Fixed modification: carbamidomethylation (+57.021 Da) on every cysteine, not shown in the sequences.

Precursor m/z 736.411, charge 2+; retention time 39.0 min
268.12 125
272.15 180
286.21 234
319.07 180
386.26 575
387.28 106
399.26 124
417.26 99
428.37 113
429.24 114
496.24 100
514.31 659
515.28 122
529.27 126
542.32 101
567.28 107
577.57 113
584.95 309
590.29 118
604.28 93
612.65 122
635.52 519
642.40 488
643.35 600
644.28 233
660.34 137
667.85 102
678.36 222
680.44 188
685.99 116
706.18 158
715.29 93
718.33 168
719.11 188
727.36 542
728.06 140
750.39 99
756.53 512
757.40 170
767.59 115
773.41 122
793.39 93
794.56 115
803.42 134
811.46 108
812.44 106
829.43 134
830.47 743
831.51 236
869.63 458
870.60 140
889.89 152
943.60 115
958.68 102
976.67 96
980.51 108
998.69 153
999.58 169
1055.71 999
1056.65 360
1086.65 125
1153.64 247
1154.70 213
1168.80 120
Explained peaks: y2 = 272.15, b3-H2O = 286.21, y3 = 386.26, y3 13C = 387.28, b4-H2O = 399.26, b4 = 417.26, y4-H2O = 496.24, y4 = 514.31, y4 13C = 515.28, y10++ = 584.95, y11++ = 635.52, y5 = 643.35, y5 13C = 644.28, y12++ = 685.99, prec-H2O++ = 727.36, y6 = 756.53, y6 13C = 757.40, b8-H2O = 811.46, b8 = 829.43, y7 = 869.63, y7 13C = 870.60, b9 = 958.68, y8 = 998.69, y9 = 1055.71, y9 13C = 1056.65, b10 = 1086.65, y10 = 1168.80
Call: TTTIGELLEKNPR (prob. 99%)
Bonds covered: 11 of 12
Source protein: Large ribosomal subunit protein uL13 (rplM, U1G9I8)
Protein positions: 86-98
Taxon: Cutibacterium granulosum
Stretches of unproven order: P12-R13

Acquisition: Source organism: Cutibacterium granulosum DSM 20700. Enzyme: trypsin. Note that the data were acquired on Orbitrap Fusion Lumos with CID fragmentation. Low-resolution MS/MS; allow 0.5 m/z on fragment masses.